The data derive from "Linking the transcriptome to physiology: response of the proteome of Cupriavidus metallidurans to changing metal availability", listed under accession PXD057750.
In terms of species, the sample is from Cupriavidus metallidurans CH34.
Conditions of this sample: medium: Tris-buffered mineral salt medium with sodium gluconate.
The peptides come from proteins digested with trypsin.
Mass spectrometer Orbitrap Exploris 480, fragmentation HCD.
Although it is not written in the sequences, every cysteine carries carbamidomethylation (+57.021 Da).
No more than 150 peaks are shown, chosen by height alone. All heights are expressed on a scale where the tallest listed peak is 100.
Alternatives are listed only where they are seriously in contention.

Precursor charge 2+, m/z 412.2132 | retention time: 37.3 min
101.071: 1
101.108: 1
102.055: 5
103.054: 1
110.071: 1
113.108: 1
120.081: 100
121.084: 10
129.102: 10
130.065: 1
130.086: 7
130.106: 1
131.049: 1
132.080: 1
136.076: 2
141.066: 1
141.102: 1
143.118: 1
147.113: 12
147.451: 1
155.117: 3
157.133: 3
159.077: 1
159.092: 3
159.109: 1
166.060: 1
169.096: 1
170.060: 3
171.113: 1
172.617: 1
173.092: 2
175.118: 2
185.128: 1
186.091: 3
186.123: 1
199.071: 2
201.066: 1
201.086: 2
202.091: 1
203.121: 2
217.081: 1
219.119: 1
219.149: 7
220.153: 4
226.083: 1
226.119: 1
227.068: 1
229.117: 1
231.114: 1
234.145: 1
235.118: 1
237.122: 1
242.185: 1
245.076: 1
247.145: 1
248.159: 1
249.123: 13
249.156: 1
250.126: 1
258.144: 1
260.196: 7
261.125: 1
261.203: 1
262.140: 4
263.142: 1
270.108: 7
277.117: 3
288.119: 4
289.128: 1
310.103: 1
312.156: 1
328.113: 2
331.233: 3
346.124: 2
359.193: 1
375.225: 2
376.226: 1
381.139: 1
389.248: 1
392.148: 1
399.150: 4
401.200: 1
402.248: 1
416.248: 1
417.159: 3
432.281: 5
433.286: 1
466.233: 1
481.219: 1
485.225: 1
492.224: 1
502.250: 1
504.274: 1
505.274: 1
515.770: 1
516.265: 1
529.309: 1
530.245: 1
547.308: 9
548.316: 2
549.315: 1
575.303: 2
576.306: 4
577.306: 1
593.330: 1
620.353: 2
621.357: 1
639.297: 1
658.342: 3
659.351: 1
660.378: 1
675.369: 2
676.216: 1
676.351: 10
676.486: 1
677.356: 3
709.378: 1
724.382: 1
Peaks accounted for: [(101.108, "Imm-K"), (102.055, "Imm-E"), (120.081, "Imm-F"), (121.084, "Imm-F 13C"), (129.102, "y1-H2O"), (130.086, "y1-NH3"), (130.106, "y1-H2O 13C"), (147.113, "y1"), (157.133, "int(AL-CO)"), (173.092, "int(TA)"), (185.128, "int(AL)"), (199.071, "int(DT-H2O)"), (217.081, "int(DT)"), (227.068, "int(ED-H2O)"), (242.185, "y2-H2O"), (245.076, "int(ED)"), (249.123, "a2"), (250.126, "a2 13C"), (260.196, "y2"), (261.203, "y2 13C"), (270.108, "int(DTA-H2O)"), (277.117, "b2"), (288.119, "int(DTA)"), (328.113, "int(EDT-H2O)"), (331.233, "y3"), (346.124, "int(EDT)"), (392.148, "b3"), (401.200, "int(DTAL)"), (417.159, "int(EDTA)"), (432.281, "y4"), (433.286, "y4 13C"), (547.308, "y5"), (548.316, "y5 13C"), (549.315, "y5 13C2"), (658.342, "y6-H2O"), (659.351, "y6-H2O 13C"), (676.351, "y6"), (677.356, "y6 13C")]
Suggested sequence: FEDTALK (99%)
Modified residues: none
Formula: C37H58N8O13
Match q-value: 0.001
From protein: Large ribosomal subunit protein uL1 (rplA, Q1LI17)
Termini: one end was not made by the enzyme
Stretches of unproven order: none